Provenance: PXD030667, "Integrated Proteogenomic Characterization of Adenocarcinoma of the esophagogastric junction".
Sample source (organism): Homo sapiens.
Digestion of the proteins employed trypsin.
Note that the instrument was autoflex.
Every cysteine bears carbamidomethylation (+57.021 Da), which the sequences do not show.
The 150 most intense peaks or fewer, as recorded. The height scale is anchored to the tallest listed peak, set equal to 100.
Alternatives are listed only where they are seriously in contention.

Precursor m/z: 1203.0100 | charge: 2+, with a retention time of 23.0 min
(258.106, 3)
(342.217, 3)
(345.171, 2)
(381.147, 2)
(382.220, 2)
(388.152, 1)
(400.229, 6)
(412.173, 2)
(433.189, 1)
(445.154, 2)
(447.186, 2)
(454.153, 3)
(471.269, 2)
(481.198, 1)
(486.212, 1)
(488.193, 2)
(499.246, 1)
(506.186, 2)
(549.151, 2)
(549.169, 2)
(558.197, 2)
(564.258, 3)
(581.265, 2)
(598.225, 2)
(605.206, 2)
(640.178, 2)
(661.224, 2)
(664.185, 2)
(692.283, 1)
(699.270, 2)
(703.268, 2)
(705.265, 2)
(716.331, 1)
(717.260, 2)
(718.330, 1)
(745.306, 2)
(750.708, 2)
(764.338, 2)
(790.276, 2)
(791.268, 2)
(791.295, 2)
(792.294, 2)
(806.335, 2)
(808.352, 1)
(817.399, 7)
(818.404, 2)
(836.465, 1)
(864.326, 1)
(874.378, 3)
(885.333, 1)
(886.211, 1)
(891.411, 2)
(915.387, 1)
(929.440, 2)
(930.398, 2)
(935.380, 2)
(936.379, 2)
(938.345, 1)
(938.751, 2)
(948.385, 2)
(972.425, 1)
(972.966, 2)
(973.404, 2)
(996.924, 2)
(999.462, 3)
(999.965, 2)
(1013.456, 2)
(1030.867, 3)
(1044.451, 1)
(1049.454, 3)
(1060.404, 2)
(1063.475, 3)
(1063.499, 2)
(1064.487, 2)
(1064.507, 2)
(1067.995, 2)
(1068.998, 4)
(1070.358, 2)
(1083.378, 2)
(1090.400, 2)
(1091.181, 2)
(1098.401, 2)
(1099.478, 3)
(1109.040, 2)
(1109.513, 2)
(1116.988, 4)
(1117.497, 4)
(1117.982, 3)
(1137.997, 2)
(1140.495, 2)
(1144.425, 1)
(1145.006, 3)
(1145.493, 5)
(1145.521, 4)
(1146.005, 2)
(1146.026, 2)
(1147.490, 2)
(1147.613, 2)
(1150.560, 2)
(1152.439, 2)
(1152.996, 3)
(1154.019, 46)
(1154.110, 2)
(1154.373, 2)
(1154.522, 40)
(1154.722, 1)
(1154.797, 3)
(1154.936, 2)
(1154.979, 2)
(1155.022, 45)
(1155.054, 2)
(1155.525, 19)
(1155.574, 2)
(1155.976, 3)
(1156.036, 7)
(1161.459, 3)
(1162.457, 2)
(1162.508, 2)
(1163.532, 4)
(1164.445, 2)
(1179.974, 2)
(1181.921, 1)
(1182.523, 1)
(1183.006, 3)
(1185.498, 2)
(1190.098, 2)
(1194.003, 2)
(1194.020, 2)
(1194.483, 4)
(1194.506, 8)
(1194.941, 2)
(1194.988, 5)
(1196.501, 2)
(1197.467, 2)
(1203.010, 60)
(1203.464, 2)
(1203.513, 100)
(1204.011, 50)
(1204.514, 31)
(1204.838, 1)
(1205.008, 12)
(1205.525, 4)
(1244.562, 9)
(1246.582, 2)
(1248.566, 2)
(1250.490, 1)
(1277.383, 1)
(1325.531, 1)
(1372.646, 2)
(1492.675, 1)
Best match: GDHAS[+79.9663]LENEKPGTGDVCSAPAGR (confidence 99%)
Mods: phosphorylation on S5
Formula: C93H150N31O40PS
Calculated monoisotopic mass: 2404.0115 Da
Precursor error: -2.5 ppm
Bond coverage: 11 of 22
Species: Homo sapiens
Order not shown by the fragments: G1-D2, H3-A4, N8-E9, P11-D15, C17-S18, P20-R23
Annotated peaks: b4 (381.15), y4-H2O (382.22), y4 (400.23), y5 (471.27), b6 (661.22), y7 (718.33), b7 (790.28), b8-H3PO4 (806.34), y8 (817.40), y8 isotope (818.40), y9-NH3 (915.39), y18 2+ (929.44), b9-H3PO4 (935.38), b9-H3PO4 isotope (936.38), y10-NH3 (972.43), y20-H3PO4 2+ (999.46), y20-H3PO4 2+ isotope (999.97), b10-H3PO4 (1063.48), b10-H3PO4 isotope (1064.49), y21-H3PO4 2+ (1068.00), y21 2+ (1116.99), y21 2+ isotope (1117.50), b10-NH3 (1144.43), precursor-H3PO4 2+ (1154.02), precursor-H3PO4 2+ isotope (1154.52), b10 (1161.46), b10 isotope (1162.46), precursor-H2O 2+ (1194.00), precursor-NH3 2+ (1194.51), precursor 2+ (1203.01), precursor 2+ isotope (1203.51), precursor 2+ 2nd isotope (1204.01), precursor 2+ 3rd isotope (1204.51), y13 (1244.56), y14 (1372.65)